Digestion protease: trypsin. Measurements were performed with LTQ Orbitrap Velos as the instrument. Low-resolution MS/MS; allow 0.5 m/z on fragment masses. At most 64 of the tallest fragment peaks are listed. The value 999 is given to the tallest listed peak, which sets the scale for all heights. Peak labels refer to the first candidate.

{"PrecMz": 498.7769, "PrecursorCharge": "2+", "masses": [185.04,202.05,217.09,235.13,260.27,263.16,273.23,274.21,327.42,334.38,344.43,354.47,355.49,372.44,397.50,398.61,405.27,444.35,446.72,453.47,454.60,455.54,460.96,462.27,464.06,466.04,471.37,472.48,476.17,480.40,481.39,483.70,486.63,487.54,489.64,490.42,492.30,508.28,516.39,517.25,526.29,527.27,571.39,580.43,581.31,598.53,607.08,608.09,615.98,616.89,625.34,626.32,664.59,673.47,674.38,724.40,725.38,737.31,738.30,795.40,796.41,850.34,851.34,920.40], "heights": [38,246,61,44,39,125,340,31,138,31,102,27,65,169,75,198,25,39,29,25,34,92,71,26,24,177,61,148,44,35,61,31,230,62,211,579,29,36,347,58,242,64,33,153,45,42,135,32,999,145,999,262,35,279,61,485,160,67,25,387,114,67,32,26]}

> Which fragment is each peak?
* 185.04 = b2-NH3
* 202.05 = b2
* 260.27 = y2
* 273.23 = b3
* 455.54 = y8(2+)
* 471.37 = b5
* 489.64 = parent-H2O(2+)
* 508.28 = y4-H2O
* 526.29 = y4
* 527.27 = y4+i
* 625.34 = y5
* 626.32 = y5+i
* 724.40 = y6
* 725.38 = y6+i
* 737.31 = b7
* 738.30 = b7+i
* 795.40 = y7
* 796.41 = y7+i
* 850.34 = b8
* 851.34 = b8+i

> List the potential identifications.
1. SNAVVEHLK | 99%